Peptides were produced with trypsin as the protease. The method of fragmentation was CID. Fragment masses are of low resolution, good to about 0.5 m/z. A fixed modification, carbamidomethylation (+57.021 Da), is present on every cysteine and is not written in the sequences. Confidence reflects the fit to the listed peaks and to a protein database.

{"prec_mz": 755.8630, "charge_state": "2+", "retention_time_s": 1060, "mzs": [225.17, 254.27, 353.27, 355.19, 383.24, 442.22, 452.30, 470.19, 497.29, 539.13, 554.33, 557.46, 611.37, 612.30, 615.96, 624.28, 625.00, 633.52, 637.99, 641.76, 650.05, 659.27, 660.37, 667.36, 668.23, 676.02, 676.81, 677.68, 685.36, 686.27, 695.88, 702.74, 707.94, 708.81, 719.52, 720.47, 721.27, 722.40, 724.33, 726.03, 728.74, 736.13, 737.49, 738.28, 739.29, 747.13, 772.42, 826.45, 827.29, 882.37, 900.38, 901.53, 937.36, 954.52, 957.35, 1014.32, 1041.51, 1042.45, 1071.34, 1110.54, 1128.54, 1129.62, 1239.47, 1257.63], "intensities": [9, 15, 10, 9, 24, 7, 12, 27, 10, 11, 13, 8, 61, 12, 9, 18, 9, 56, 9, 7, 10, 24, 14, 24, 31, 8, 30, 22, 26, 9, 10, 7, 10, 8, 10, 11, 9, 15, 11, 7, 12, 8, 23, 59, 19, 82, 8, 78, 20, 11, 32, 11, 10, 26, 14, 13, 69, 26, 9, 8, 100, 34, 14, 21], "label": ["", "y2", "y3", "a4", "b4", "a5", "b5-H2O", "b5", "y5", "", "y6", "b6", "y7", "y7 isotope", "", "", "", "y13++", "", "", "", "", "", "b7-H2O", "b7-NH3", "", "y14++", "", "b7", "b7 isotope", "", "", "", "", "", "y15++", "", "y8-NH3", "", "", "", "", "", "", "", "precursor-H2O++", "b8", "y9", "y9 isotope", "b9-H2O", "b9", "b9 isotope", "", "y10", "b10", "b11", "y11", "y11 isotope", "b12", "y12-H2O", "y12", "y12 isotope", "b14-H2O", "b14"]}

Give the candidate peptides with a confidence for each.
ASSHSSQSQGGGSVTK[Label:13C(6)] (confidence 0.99)

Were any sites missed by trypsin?
No site was missed.

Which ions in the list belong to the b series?
b4, b5, b6, b7, b8, b9, b10, b11, b12 and b14.